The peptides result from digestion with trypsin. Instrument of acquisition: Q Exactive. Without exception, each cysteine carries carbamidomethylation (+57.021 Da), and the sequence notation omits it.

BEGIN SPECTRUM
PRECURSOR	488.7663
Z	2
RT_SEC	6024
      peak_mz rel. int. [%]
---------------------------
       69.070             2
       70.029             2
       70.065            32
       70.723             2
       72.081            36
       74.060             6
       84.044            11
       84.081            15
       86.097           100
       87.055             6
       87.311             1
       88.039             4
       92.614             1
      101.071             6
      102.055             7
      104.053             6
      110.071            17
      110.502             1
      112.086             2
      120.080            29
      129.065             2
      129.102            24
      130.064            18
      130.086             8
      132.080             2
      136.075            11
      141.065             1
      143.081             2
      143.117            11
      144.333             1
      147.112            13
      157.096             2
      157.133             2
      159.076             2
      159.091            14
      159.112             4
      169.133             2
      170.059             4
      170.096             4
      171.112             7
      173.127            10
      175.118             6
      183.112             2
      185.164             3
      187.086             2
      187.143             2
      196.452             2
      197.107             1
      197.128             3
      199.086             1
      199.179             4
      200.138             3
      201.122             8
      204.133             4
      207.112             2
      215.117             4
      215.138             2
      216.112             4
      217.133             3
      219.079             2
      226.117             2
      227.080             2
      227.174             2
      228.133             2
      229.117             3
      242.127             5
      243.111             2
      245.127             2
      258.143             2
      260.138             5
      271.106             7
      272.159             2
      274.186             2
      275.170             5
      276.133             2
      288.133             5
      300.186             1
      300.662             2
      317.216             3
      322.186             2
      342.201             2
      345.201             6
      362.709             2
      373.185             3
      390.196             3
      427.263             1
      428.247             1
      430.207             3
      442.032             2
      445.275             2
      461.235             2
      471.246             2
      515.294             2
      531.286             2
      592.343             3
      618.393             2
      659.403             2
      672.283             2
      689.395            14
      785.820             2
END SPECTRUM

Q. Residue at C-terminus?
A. That is lysine (K).

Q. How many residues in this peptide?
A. 8 residues long.

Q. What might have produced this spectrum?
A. WTPFQGLK
Conf.: 99%

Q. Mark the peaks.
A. [(147.112, "y1+"), (317.216, "y3+"), (445.275, "y4+"), (592.343, "y5+"), (689.395, "y6+"), (345.201, "y6++"), (288.133, "b2+"), (129.102, "y1-H2O+"), (130.086, "y1-NH3+"), (427.263, "y4-H2O+"), (428.247, "y4-NH3+"), (260.138, "a2+"), (373.185, "internal PFQ"), (430.207, "internal PFQG"), (70.065, "P immonium"), (74.060, "T immonium"), (84.044, "Q-NH3 immonium"), (84.081, "K-NH3 immonium"), (86.097, "L/I immonium"), (101.071, "Q immonium"), (120.080, "F immonium"), (159.091, "W immonium")]